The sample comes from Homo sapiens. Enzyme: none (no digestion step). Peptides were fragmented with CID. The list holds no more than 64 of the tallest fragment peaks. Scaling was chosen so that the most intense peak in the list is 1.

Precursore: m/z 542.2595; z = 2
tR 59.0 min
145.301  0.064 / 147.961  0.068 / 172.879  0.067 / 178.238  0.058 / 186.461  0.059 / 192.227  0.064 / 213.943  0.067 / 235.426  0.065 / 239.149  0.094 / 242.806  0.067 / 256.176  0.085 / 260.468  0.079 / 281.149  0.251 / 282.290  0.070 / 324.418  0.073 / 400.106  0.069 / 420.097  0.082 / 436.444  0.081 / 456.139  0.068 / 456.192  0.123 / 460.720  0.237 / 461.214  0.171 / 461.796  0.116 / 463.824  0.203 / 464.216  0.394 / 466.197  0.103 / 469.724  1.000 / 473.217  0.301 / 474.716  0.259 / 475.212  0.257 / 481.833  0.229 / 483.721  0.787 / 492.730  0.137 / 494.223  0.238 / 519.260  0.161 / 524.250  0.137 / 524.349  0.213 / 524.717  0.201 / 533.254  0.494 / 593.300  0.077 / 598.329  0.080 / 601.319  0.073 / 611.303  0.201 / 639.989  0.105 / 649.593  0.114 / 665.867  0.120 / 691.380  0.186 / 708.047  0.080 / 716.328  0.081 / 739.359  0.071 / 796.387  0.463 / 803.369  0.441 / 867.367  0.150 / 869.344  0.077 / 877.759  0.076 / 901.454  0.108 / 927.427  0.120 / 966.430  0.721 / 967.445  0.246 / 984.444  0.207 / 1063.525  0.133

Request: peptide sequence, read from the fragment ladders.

The precursor has m/z 542.2595 and charge 2+, which gives a neutral mass of 1082.504 Da.

The y series is read from the C-terminus and starts from water plus a proton (19.018):
y2 281.149: +262.131 = a gap that may be V + Y (this step gives no order)
y ion 611.303: +330.154 = an unresolved gap
y ion 739.359: +128.056 = Q
y ion 796.387: +57.028 = G
y ion 927.427: +131.040 = M
y ion 984.444: +57.017 = G
From: last y ion; to: whole peptide (MH+); difference: 99.07 = V

From the N-terminus, the b series, with one proton (1.007) as its origin:
b ion 473.217: +472.210 = an unresolved gap
b ion 601.319: +128.102 = K
b ion 716.328: +115.009 = D
b ion 803.369: +87.041 = S
b ion 966.430: +163.061 = Y
The gap from the last b ion to the whole peptide (MH+, less water) is 99.07, which corresponds to V

Match: VGMGQKDSYV, calculated mass 1082.507 Da.

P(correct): 0.99
Peak labels: y2 = 281.149 | b5-NH3 = 456.192 | y8++ = 464.216 | b5 = 473.217 | b9-H2O++ = 474.716 | b9-NH3++ = 475.212 | b9++ = 483.721 | y9++ = 492.730 | int(KDSY) = 494.223 | precursor-H2O++ = 533.254 | y5-H2O = 593.300 | b6 = 601.319 | y5 = 611.303 | b7 = 716.328 | y6 = 739.359 | y7 = 796.387 | b8 = 803.369 | y8 = 927.427 | b9 = 966.430 | y9 = 984.444